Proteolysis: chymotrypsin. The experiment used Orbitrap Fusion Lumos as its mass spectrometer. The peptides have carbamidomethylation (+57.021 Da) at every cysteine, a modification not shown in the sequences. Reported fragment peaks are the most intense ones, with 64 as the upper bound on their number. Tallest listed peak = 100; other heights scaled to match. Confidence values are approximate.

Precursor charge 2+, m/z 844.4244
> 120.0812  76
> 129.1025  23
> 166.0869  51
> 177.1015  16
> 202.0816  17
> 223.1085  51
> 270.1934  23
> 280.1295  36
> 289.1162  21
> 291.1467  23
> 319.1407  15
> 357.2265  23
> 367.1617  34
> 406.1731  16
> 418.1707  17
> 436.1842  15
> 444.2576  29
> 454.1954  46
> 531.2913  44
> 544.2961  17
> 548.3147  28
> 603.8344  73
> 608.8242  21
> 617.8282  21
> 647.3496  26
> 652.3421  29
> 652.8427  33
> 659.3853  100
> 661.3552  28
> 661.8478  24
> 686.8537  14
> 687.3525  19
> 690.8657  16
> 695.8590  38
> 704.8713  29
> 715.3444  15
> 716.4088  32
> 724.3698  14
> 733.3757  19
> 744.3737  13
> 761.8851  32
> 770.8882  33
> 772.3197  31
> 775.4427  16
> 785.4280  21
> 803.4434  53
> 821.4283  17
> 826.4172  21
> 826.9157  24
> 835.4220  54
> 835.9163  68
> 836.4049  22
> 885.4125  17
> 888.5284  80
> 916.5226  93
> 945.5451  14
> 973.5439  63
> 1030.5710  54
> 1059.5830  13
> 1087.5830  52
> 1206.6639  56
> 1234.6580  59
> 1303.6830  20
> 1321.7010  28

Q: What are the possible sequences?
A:
* RISSSKGSLGGGFSSGGF: 99%

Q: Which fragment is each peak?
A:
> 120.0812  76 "Imm-F"
> 129.1025  23 "?"
> 166.0869  51 "y1"
> 177.1015  16 "?"
> 202.0816  17 "SGG internal"
> 223.1085  51 "y2"
> 270.1934  23 "b2"
> 280.1295  36 "y3"
> 289.1162  21 "SSGG internal"
> 291.1467  23 "?"
> 319.1407  15 "GGGF internal"
> 357.2265  23 "b3"
> 367.1617  34 "y4"
> 406.1731  16 "?"
> 418.1707  17 "?"
> 436.1842  15 "y5-H2O"
> 444.2576  29 "b4"
> 454.1954  46 "y5"
> 531.2913  44 "b5"
> 544.2961  17 "b12^2"
> 548.3147  28 "?"
> 603.8344  73 "?"
> 608.8242  21 "b13-H2O^2"
> 617.8282  21 "b13^2"
> 647.3496  26 "?"
> 652.3421  29 "b14-H2O^2"
> 652.8427  33 "b14-NH3^2"
> 659.3853  100 "b6"
> 661.3552  28 "b14^2"
> 661.8478  24 "?"
> 686.8537  14 "?"
> 687.3525  19 "?"
> 690.8657  16 "?"
> 695.8590  38 "b15-H2O^2"
> 704.8713  29 "b15^2"
> 715.3444  15 "?"
> 716.4088  32 "b7"
> 724.3698  14 "b16-H2O^2"
> 733.3757  19 "b16^2"
> 744.3737  13 "?"
> 761.8851  32 "b17^2"
> 770.8882  33 "?"
> 772.3197  31 "y9"
> 775.4427  16 "a8"
> 785.4280  21 "b8-H2O"
> 803.4434  53 "b8"
> 821.4283  17 "?"
> 826.4172  21 "?"
> 826.9157  24 "?"
> 835.4220  54 "precursor-H2O^2"
> 835.9163  68 "precursor-NH3^2"
> 836.4049  22 "?"
> 885.4125  17 "y10"
> 888.5284  80 "a9"
> 916.5226  93 "b9"
> 945.5451  14 "a10"
> 973.5439  63 "b10"
> 1030.5710  54 "b11"
> 1059.5830  13 "?"
> 1087.5830  52 "b12"
> 1206.6639  56 "a13"
> 1234.6580  59 "b13"
> 1303.6830  20 "b14-H2O"
> 1321.7010  28 "b14"

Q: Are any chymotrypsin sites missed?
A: Cleavage was missed after L9 and F13, for a total of 2.

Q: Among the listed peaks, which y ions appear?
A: y1, y2, y3, y4, y5, y9 and y10.

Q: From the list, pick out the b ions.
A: b2, b3, b4, b5, b6, b7, b8, b9, b10, b11, b12, b13, b14, b15, b16 and b17.